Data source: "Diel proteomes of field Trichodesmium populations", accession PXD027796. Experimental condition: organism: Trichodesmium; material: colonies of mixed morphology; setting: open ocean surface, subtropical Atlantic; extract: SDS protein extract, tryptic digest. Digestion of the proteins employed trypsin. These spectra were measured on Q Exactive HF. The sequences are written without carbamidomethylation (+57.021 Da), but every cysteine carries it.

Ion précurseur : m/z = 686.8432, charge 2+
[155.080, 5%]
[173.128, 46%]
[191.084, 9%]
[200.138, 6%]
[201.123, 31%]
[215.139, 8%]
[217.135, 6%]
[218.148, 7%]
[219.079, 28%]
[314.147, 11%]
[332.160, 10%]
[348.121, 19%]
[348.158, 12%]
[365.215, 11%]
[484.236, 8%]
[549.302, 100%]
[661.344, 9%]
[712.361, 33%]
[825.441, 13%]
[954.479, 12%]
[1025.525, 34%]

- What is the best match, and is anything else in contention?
  SLM(+15.99)AELYPSFAK
ID confidence: very strong

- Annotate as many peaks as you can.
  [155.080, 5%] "unknown"
[173.128, 46%] "a2"
[191.084, 9%] "int M(+15.99)A-CO"
[200.138, 6%] "y2-H2O"
[201.123, 31%] "b2"
[215.139, 8%] "unknown"
[217.135, 6%] "unknown"
[218.148, 7%] "y2"
[219.079, 28%] "int M(+15.99)A"
[314.147, 11%] "unknown"
[332.160, 10%] "int LM(+15.99)A"
[348.121, 19%] "int M(+15.99)AE"
[348.158, 12%] "b3"
[365.215, 11%] "y3"
[484.236, 8%] "b5-CH4SO"
[549.302, 100%] "y5"
[661.344, 9%] "unknown"
[712.361, 33%] "y6"
[825.441, 13%] "y7"
[954.479, 12%] "y8"
[1025.525, 34%] "y9"

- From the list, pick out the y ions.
  y2, y3, y5, y6, y7, y8 and y9.

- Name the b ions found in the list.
  b2 and b3.